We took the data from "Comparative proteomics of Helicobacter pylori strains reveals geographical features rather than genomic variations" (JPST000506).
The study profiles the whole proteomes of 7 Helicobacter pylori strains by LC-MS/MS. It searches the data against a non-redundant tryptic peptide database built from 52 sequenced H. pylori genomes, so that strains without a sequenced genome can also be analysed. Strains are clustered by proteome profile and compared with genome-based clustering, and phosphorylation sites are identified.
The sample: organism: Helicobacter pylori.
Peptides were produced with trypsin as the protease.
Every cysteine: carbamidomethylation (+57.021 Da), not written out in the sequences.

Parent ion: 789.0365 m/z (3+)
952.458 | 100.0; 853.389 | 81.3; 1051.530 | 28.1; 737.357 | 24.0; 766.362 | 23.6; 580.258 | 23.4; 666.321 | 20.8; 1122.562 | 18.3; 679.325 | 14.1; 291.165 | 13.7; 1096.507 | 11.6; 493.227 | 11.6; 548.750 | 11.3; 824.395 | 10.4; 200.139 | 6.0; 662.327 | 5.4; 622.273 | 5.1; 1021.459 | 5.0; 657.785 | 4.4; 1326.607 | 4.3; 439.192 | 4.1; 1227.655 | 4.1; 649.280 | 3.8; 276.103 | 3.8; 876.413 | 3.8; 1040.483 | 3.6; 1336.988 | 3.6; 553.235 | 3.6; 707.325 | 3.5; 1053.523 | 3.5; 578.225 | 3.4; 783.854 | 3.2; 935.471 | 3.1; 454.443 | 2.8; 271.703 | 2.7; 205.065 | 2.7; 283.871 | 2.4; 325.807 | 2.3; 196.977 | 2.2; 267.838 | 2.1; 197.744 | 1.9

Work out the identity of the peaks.
* 952.458 = y10
* 853.389 = y9
* 1051.530 = y11
* 737.357 = b7
* 766.362 = y8
* 580.258 = y6
* 666.321 = b6
* 1122.562 = y12
* 679.325 = y7
* 291.165 = y3
* 1096.507 = b11
* 493.227 = y5
* 548.750 = b11(2+)
* 824.395 = b8
* 622.273 = b12(2+)
* 1021.459 = b10-H2O
* 657.785 = b13(2+)
* 1326.607 = y14
* 439.192 = b4
* 649.280 = b13-NH3(2+)
* 276.103 = int GM(ox)A
* 553.235 = b5
* 707.325 = b14(2+)
* 205.065 = int GM(ox)

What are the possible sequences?
ATHENIASSQGM(ox)AVVSSVSSDGSK [firm]

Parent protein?
Tol-Pal system protein TolB (tolB, O25751, Helicobacter pylori), residues 220 to 243.